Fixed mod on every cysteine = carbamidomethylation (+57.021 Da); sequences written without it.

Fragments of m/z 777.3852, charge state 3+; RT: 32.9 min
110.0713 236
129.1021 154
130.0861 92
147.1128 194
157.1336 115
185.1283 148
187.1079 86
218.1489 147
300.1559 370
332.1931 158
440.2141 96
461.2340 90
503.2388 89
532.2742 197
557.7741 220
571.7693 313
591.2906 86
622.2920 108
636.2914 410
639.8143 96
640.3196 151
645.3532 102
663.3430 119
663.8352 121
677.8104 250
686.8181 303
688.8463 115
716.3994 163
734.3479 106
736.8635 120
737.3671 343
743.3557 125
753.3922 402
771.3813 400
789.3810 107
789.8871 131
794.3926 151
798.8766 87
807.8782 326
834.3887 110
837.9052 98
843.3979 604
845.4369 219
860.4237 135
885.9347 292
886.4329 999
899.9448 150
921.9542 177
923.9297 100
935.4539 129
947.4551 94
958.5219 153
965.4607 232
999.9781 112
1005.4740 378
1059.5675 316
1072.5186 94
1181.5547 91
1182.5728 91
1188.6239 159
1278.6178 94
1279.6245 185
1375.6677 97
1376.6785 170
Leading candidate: IVDRPGDHDHETLEAIAENAK
Confidence: 99%
Monoisotopic mass: 2329.1299 Da; Cleavages seen: 14 of 20; Source protein: CCA tRNA nucleotidyltransferase 1, mitochondrial (Trnt1, Q8K1J6); Protein's organism: Mus musculus; Order not shown by the fragments: I1-R4, P5-D7, H8-D9
Annotated peaks:
imm(H) 110.0713
y1-H2O 129.1021
y1-NH3 130.0861
y1 147.1128
y2 218.1489
y3 332.1931
y4 461.2340
b9++ 503.2388
y5 532.2742
b10++ 571.7693
b11++ 636.2914
y6 645.3532
y12++ 663.3430
b12-H2O++ 677.8104
b12++ 686.8181
y7 716.3994
b13-H2O++ 734.3479
b13++ 743.3557
b7 753.3922
prec-H2O+++ 771.3813
y14++ 789.3810
y14++ isotope 789.8871
b14-H2O++ 798.8766
b14++ 807.8782
b15-H2O++ 834.3887
b15++ 843.3979
y8 845.4369
b16++ 899.9448
y17++ 923.9297
b17++ 935.4539
y9 958.5219
b18++ 999.9781
b9 1005.4740
y10 1059.5675
y11 1188.6239
Probably mixed in: LADVSAPSGGPPPPHSPYSGPPSR, 3+, precursor 776.38. Ions: b2 185.1283, b3 300.1559, y8 860.4237, y9 947.4551, y12 1278.6178, y13 1375.6677

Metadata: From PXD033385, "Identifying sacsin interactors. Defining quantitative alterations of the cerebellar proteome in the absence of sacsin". Species listed for the study: Homo sapiens and Mus musculus. Experimental condition: strain: C57BL/6; material: cerebellum; genotype: Sacs knockout; extract: whole tissue lysate (8 M urea); method: Orbitrap Exploris 480. Protein cleavage by trypsin. MS/MS fragmentation: HCD.